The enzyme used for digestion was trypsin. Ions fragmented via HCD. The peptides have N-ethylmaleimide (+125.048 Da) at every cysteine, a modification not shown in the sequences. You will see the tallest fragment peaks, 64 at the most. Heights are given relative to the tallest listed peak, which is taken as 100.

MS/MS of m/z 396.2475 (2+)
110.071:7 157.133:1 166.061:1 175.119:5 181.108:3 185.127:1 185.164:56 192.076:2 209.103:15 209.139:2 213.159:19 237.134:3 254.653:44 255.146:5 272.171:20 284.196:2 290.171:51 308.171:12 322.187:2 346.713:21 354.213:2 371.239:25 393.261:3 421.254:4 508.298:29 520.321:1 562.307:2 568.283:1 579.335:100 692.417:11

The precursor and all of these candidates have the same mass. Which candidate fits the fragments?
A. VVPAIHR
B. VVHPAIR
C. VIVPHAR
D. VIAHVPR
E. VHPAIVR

VIAHVPR, listed as D.

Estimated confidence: 99%
Peak identities: 110.071 (H immonium), 157.133 (int(IA-CO)), 175.119 (y1), 181.108 (int(AH-CO)), 185.127 (int(IA)), 185.164 (a2), 209.103 (int(AH)), 209.139 (int(HV-CO)), 213.159 (b2), 237.134 (int(HV)), 254.653 (y4(2+)), 255.146 (y2-NH3), 272.171 (y2), 284.196 (b3), 290.171 (y5(2+)), 308.171 (int(AHV)), 322.187 (int(IAH)), 346.713 (y6(2+)), 354.213 (y3-NH3), 371.239 (y3), 393.261 (a4), 421.254 (b4), 508.298 (y4), 520.321 (b5), 562.307 (y5-NH3), 579.335 (y5), 692.417 (y6)